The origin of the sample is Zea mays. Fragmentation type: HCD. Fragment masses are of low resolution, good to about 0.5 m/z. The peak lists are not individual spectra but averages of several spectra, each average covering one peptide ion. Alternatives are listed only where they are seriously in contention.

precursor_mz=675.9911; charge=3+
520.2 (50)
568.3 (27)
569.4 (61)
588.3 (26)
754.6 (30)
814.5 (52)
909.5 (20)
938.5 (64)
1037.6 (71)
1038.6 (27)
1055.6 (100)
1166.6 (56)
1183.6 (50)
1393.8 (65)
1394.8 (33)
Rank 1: ADM(ox)DALPLQELVDWEHK (90%)
Order not fixed by the main ion series: A1-A5, P7-L8, E10-K17
Identified fragments:
- 520.2: b5
- 909.5: y7-NH3
- 1055.6: y8
- 1183.6: y9
- 1393.8: y11
- 1394.8: y11 M+1